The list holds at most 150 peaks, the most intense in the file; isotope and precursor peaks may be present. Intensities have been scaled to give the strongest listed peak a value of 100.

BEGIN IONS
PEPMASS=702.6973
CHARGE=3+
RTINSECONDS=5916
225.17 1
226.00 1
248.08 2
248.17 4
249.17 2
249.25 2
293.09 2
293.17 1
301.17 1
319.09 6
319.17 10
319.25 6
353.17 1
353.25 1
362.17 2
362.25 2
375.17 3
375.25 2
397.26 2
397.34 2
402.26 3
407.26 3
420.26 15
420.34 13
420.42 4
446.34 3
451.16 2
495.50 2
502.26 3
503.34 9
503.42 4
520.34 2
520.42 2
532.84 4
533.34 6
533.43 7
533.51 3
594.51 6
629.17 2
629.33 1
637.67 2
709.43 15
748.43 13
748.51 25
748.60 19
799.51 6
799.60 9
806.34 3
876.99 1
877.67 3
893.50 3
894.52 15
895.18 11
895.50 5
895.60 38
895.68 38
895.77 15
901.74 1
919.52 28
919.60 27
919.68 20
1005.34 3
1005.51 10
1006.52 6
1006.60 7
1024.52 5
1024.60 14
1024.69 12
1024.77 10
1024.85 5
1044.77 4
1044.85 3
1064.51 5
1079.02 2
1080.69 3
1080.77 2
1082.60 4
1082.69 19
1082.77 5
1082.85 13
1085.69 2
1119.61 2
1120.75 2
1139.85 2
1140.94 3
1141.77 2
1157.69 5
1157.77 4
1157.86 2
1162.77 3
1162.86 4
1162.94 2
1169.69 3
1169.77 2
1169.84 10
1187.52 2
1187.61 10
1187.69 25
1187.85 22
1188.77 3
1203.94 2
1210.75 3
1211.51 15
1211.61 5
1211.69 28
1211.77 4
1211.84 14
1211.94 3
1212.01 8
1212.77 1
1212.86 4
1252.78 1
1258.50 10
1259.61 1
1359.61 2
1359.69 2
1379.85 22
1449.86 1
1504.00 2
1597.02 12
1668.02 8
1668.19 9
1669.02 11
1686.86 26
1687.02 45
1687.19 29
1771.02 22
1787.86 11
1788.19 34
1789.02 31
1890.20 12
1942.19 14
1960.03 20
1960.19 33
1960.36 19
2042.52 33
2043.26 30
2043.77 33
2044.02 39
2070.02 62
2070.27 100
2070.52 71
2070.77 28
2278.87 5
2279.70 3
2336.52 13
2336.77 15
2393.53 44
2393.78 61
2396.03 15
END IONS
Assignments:
  319.17 y3
  420.26 y4
  533.43 y5
  748.51 y7
  895.60 y8
  1024.60 y9
  1187.69 y10
  594.51 y10 2+
  495.50 b4
  709.43 b6
  919.52 b8
  1082.69 b9
  1211.69 b10
  1687.02 b14
  1788.19 b15
  894.52 b15 2+
  1960.19 b17
  402.26 y4-H2O
  877.67 y8-H2O
  1169.69 y10-H2O
  1379.85 y12-H2O
  532.84 b9-H2O 2+
  1669.02 b14-H2O
  1789.02 b15 M+1
Putative peptide: N(deam)HIETIPIYEFTNITATK 85%
Calculated monoisotopic mass: 2105.0681 Da | Intensity explained: 26% | Cleavages seen: 10 of 17 | Protein: HAD hydrolase, IIB family protein (TS59_0086, A0AAE2EHU3) | Protein positions: 189-206 | Observed mass: 2105.070 Da | Residues the ladder does not order: N1-E4, T5-I6, P7-I8, T12-N13, A16-T17

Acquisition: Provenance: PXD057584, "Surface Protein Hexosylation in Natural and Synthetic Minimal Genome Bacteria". Organisms in this study: Mycoplasmoides genitalium G37 and Mycoplasma mycoides subsp. capri str. GM12. The study tests whether the surface protein hexosylation system, which uses hexoses cleaved from exogenous oligosaccharides, is conserved in minimal-genome mycoplasmas, including the synthetic minimal bacterium JCVI-Syn3A. Membrane-enriched proteins were digested and analysed by LC-MS/MS to find hexosylated peptides and sites. Digest: trypsin. The data come from LTQ Orbitrap Velos Pro. Expect fragment mass errors of up to 0.5 m/z.